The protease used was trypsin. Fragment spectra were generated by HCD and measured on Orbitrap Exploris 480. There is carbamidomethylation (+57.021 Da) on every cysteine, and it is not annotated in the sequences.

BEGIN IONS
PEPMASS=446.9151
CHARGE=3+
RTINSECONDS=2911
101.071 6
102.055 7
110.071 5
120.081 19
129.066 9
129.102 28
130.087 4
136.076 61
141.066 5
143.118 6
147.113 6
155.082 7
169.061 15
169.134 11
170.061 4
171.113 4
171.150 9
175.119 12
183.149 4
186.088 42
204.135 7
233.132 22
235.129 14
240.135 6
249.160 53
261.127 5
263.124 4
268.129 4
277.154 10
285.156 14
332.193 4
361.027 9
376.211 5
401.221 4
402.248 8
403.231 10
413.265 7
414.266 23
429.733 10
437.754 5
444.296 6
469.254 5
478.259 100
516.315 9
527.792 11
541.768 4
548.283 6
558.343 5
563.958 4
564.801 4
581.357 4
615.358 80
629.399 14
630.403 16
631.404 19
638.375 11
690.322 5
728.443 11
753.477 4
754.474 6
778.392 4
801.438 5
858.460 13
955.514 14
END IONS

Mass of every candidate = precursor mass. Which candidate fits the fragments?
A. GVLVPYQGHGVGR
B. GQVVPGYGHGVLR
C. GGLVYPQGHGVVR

B, namely GQVVPGYGHGVLR.

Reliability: firm, 99%
Labelled peaks: 175.119 (y(1)) | 444.296 (y(4)) | 581.357 (y(5)) | 638.375 (y(6)) | 801.438 (y(7)) | 401.221 (y(7)^2) | 858.460 (y(8)) | 429.733 (y(8)^2) | 955.514 (y(9)) | 478.259 (y(9)^2) | 527.792 (y(10)^2) | 186.088 (b(2)) | 285.156 (b(3)) | 169.061 (b(2)-NH3) | 268.129 (b(3)-NH3) | 101.071 (imm(Q)) | 110.071 (imm(H)) | 136.076 (imm(Y))